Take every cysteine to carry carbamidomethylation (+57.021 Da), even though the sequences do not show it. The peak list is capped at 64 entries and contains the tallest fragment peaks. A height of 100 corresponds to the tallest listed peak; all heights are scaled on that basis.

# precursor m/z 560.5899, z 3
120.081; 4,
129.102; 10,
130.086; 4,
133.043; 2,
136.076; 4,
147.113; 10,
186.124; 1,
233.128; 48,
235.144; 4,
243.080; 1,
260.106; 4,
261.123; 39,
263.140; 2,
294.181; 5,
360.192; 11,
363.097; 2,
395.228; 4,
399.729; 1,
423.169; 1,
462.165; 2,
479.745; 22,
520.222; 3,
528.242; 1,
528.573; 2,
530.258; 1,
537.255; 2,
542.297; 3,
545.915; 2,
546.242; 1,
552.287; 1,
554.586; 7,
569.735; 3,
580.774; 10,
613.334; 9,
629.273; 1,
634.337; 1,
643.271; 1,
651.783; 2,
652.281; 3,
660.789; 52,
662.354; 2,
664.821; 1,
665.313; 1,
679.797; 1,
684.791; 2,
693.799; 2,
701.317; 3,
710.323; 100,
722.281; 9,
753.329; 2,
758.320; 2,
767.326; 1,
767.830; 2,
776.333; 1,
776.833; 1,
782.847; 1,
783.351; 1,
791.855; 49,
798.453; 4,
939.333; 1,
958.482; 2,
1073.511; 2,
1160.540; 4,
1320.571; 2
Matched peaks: F immonium = 120.08, y1-H2O = 129.10, y1-NH3 = 130.09, C(cam) immonium = 133.04, Y immonium = 136.08, y1 = 147.11, internal GK = 186.12, a2 = 233.13, internal VC = 260.11, b2 = 261.12, y4-NH3 2+ = 263.14, y2 = 294.18, b3 = 360.19, internal CSD = 363.10, y3 = 395.23, y7 2+ = 399.73, internal YVC = 423.17, internal VCSD = 462.17, y8 2+ = 479.75, b4 = 520.22, y13 3+ = 528.24, y13 3+ 13C = 528.57, y9 2+ = 537.26, y4 = 542.30, precursor-H2O 3+ = 554.59, b10 2+ = 569.74, y10 2+ = 580.77, y5 = 613.33, b11 2+ = 643.27, y11-H2O 2+ = 651.78, y11-NH3 2+ = 652.28, y11 2+ = 660.79, b12-H2O 2+ = 684.79, b12 2+ = 693.80, y12-H2O 2+ = 701.32, y12 2+ = 710.32, b6 = 722.28, b13-H2O 2+ = 758.32, b13 2+ = 767.33, b13 2+ 13C = 767.83, y13-H2O 2+ = 782.85, y13-H2O 2+ 13C = 783.35, y13 2+ = 791.86, y7 = 798.45, b8 = 939.33, y8 = 958.48, y9 = 1073.51, y10 = 1160.54, y11 = 1320.57
Potential peptides:
1) PYVCSDCGKAFTFK (99%)
Precursor error: -0.3 ppm
Share of listed intensity explained: 95%
Neutral mass: 1678.748 Da
Order not shown by the fragments: none

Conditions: Spectra were acquired by HCD fragmentation. Origin: chemical peptide synthesis.